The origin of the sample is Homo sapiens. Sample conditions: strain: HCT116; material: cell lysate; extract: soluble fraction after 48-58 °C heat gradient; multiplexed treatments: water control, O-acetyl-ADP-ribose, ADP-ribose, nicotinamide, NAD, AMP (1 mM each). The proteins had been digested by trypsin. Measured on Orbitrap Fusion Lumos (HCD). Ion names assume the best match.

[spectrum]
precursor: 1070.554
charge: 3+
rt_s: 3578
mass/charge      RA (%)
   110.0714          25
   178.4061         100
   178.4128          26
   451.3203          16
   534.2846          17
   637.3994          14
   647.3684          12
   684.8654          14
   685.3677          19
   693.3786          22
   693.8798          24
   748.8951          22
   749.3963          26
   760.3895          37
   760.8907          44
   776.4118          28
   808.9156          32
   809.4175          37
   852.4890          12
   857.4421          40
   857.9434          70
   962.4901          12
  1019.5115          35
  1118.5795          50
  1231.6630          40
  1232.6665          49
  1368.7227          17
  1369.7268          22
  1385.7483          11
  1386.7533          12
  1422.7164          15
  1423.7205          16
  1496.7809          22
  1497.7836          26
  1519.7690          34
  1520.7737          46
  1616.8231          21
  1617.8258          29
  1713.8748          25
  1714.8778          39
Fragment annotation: {"immonium H": 110.0714, "y1": 451.3203, "b2": 534.2846, "y2": 637.3994, "b3": 647.3684, "b9 2+": 684.8654, "b9 2+ iso1": 685.3677, "b10 2+": 748.8951, "b10 2+ iso1": 749.3963, "y12 2+": 760.3895, "y12 2+ iso1": 760.8907, "b4": 776.4118, "y13 2+": 808.9156, "y13 2+ iso1": 809.4175, "y5": 852.4890, "y14 2+": 857.4421, "y14 2+ iso1": 857.9434, "b5": 962.4901, "b6": 1019.5115, "b7": 1118.5795, "b8": 1231.6630, "b8 iso1": 1232.6665, "b9": 1368.7227, "b9 iso1": 1369.7268, "y11": 1422.7164, "y11 iso1": 1423.7205, "b10": 1496.7809, "b10 iso1": 1497.7836, "y12": 1519.7690, "y12 iso1": 1520.7737, "y13": 1616.8231, "y13 iso1": 1617.8258, "y14": 1713.8748, "y14 iso1": 1714.8778}
Putative peptide: [TMTpro]-NDIEWGVLHQPPPPAGSEEGSAWK[TMTpro] (99%)
PTMs: a TMTpro tag on the N-terminus and a TMTpro tag on K24
Formula: C133[13C]14H219N33[15N]4O43
Explained intensity: 83%
Backbone bonds with an ion: 15 of 23
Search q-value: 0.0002
From protein: Mid1-interacting protein 1 (MID1IP1, Q9NPA3)
Species: Homo sapiens
Measured neutral mass: 3208.640 Da
Order not shown by the fragments: N1-D2, P14-E19, G20-A22